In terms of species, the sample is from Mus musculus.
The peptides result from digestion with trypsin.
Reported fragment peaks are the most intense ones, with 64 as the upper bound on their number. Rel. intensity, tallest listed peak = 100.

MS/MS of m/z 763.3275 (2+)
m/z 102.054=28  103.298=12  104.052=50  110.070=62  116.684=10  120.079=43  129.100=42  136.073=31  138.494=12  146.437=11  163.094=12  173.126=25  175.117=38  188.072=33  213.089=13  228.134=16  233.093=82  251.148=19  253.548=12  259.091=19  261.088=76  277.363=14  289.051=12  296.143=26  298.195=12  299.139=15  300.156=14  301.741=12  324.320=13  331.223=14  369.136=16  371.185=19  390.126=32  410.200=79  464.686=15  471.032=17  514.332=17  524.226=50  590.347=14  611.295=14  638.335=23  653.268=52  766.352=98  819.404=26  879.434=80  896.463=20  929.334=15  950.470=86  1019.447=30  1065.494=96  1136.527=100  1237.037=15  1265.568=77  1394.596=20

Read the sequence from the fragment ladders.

Converting the precursor at m/z 763.3275 (2+) to neutral mass gives 1524.640 Da.

y fragments, read from the C-terminus, starting with one water and one proton (19.018):
y1 175.117: +156.099 = R
y? 524.226: +349.109 = unidentified residues
y? 653.268: +129.042 = E
y? 766.352: +113.084 = L/I
y? 879.434: +113.082 = L/I
y? 950.470: +71.036 = A
y? 1065.494: +115.024 = D
y? 1136.527: +71.033 = A
y? 1265.568: +129.041 = E
y? 1394.596: +129.028 = E
Going from the last y ion to the whole peptide (MH+): 131.05 = M

b-ion series, N-terminus onward, starting at 1.007 (a proton):
b2 261.088: +260.081 = maybe E + M; order not shown
b3 390.126: +129.038 = E

Together the steps give MEEADALLE(349.109 Da)R, with each open stretch written as its mass. Mass does not tell L from I, so L stands for either.

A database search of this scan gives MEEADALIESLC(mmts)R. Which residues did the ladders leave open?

- SLC(mmts): calculated 349.113, observed 349.109
Total: 1524.662 Da calculated, 1524.640 Da from the precursor.

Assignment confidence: near certain
Peak labels:
mz,ion
102.054,Imm-E
104.052,Imm-M
175.117,y1
233.093,a2
259.091,int(EE)
261.088,b2
371.185,int(ADAL)
390.126,b3
524.226,y4
653.268,y5
766.352,y6
879.434,y7
950.470,y8
1065.494,y9
1136.527,y10
1265.568,y11
1394.596,y12